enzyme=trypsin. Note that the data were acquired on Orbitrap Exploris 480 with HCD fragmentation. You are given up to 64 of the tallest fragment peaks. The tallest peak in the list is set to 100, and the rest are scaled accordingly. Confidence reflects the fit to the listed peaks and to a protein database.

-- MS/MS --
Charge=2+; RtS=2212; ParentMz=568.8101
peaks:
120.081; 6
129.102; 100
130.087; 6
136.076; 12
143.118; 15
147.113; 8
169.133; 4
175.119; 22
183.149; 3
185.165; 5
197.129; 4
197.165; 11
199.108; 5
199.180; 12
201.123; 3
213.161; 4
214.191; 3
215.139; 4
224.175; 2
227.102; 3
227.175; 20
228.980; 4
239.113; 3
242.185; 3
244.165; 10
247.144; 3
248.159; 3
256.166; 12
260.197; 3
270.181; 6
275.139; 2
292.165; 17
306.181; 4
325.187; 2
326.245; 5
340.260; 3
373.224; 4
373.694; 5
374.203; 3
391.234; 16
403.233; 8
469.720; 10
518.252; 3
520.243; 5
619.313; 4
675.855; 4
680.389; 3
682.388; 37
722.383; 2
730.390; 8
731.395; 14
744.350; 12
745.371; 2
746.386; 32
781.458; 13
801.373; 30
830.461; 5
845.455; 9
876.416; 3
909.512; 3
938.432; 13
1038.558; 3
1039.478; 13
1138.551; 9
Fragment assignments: 175.119 = y1 +R | 746.386 = y6 | 373.694 = y6^2 | 845.455 = y7 +V | 292.165 = b2 +YK | 391.234 = b3 +V | 682.388 = y6-CH4SO | 781.458 = y7-CH4SO | 275.139 = b2-NH3 | 373.224 = b3-H2O | 374.203 = b3-NH3 | 136.076 = imm Y
Candidate: YKVPVLM[Oxidation]DR 0.90
Modifications: oxidation on M7 | Molecular formula: C51H85N13O14S | Calculated monoisotopic mass: 1135.6060 Da | Precursor error: -0.3 ppm | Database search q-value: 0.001 | Precursor neutral mass: 1135.606 Da | Stretches of unproven order: Y1-K2, P4-D8
Probable second peptide in the scan: KILIVVTHGPEDLDR/3 at m/z 568.99, with 242.185 = b2 | 403.233 = y3 | 744.350 = y6 | 801.373 = y7 | 938.432 = y8 | 1039.478 = y9 | 1138.551 = y10